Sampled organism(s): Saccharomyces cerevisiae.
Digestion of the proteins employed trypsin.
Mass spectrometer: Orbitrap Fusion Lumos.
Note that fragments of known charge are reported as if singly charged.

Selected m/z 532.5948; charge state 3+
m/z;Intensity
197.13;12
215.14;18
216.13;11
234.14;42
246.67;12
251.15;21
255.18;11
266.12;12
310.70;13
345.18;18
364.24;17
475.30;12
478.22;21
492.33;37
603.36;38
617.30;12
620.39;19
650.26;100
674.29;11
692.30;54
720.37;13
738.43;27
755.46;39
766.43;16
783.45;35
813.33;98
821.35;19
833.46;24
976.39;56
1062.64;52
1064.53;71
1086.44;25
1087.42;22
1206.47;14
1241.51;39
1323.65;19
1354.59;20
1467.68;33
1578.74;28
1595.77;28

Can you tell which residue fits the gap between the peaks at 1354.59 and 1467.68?
Peak-to-peak difference 113.09; matches leucine or isoleucine (L/I), residue mass 113.08.

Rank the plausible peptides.
1. KLLHQYYGDDESK: 99%

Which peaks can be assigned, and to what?
- 216.13: y2-H2O
- 234.14: y2
- 246.67: b4^2
- 251.15: internal-LH
- 266.12: internal-HQ
- 310.70: b5^2
- 345.18: y3-H2O
- 364.24: internal-LLH
- 475.30: b4-NH3
- 478.22: y4
- 492.33: b4
- 603.36: b5-NH3
- 617.30: b10^2
- 620.39: b5
- 650.26: y6
- 755.46: a6
- 766.43: b6-NH3
- 783.45: b6
- 813.33: y7
- 976.39: y8
- 1086.44: y9-H2O
- 1087.42: y9-NH3
- 1241.51: y10
- 1354.59: y11
- 1467.68: y12
- 1595.77: p

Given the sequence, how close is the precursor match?
The calculated value is m/z 532.5949, and the resulting error is -0.1 ppm.

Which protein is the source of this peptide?
Fatty acid synthase subunit beta (FAS1, P07149), residues 1084 to 1096.

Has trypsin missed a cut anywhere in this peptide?
1, located after K1.

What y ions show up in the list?
y2, y4, y6, y7, y8, y10, y11 and y12.